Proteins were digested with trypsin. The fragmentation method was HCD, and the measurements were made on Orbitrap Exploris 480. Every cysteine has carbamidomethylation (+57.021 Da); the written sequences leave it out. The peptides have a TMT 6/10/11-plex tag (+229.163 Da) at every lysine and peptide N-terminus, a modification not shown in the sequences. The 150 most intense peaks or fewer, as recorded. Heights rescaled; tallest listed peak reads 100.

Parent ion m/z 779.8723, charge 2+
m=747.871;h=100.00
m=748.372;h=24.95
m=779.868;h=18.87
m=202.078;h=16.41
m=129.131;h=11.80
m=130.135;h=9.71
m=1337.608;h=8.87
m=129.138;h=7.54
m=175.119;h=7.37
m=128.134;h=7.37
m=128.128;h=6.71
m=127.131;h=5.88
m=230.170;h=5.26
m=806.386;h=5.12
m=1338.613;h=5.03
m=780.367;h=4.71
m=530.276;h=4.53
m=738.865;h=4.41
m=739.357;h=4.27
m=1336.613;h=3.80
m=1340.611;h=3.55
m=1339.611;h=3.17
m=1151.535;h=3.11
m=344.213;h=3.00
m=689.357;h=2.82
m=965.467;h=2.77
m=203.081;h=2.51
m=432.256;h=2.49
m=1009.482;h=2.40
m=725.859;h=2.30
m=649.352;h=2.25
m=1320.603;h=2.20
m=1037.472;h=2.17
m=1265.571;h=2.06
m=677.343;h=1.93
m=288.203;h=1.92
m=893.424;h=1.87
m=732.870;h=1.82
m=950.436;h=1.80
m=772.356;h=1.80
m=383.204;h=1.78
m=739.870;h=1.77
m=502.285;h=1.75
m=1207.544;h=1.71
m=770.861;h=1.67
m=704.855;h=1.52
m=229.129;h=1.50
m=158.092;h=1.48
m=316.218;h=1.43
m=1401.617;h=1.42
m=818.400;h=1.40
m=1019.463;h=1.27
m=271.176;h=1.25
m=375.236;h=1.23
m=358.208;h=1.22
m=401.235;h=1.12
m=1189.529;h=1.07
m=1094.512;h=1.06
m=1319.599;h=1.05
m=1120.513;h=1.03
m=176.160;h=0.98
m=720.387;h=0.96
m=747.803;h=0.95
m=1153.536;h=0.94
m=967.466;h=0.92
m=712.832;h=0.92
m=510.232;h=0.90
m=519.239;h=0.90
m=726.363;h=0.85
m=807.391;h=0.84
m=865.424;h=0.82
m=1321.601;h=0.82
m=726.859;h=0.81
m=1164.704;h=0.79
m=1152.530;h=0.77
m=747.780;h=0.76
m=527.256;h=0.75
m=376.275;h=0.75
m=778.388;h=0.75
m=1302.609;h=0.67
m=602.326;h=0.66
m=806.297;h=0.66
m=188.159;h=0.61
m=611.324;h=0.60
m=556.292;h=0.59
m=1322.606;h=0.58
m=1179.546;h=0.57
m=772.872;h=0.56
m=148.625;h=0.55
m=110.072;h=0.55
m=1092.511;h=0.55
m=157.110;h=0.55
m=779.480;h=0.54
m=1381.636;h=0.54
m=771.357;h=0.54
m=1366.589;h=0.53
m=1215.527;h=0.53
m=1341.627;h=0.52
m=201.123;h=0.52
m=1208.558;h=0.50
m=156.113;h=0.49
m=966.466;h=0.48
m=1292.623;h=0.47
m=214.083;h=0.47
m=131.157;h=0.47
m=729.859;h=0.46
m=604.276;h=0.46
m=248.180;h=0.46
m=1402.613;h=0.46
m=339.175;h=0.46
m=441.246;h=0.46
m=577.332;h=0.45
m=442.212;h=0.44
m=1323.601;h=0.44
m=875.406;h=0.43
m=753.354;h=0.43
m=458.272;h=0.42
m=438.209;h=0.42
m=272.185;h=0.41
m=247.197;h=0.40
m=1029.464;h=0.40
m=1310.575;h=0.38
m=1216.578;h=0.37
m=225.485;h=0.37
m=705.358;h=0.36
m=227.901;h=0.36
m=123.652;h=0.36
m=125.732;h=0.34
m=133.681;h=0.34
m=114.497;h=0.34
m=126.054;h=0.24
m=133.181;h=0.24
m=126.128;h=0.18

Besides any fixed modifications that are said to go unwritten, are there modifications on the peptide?
Yes, modified as follows: oxidation on M9.

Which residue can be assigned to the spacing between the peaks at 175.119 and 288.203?
The gap is 113.084, which matches leucine or isoleucine (L/I), residue mass 113.084.

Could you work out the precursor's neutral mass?
First m/z − 1.00728, then × 2: 1557.730 Da.

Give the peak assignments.
175.119,y_1 +R
288.203,y_2 +L
375.236,y_3 +S
753.354,y_7
1029.464,y_9 +FE
1215.527,y_11 +GE
344.213,b_1 +N
401.235,b_2 +G
530.276,b_3 +E
677.343,b_4 +F
806.386,b_5 +E
893.424,b_6 +S
950.436,b_7 +G
1037.472,b_8 +S
157.110,y_1-H2O
158.092,y_1-NH3
271.176,y_2-NH3
358.208,y_3-NH3
458.272,y_4-CH4SO
602.326,y_6-CH4SO
689.357,y_7-CH4SO
818.400,y_8-CH4SO
965.467,y_9-CH4SO
1094.512,y_10-CH4SO
1151.535,y_11-CH4SO
875.406,b_6-H2O
1019.463,b_8-H2O
1120.513,b_9-CH4SO
1207.544,b_10-CH4SO
316.218,a_1
502.285,a_3
649.352,a_4
778.388,a_5
865.424,a_6
1009.482,a_8
747.871,prec-CH4SO 2+
770.861,prec-H2O 2+
779.868,prec 2+
230.170,whole tag
126.128,tag reporter
127.131,tag reporter
128.128,tag reporter
128.134,tag reporter
129.131,tag reporter
129.138,tag reporter
130.135,tag reporter
748.372,prec-CH4SO 2+ M+1
771.357,prec-H2O 2+ M+1
780.367,prec 2+ M+1
807.391,b_5 M+1
966.466,y_9-CH4SO M+1
1152.530,y_11-CH4SO M+1
1153.536,y_11-CH4SO M+2

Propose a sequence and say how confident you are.
NGEFESGSM[Oxidation]SLR
Probability: 99%

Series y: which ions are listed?
y1, y2, y3, y7, y9 and y11.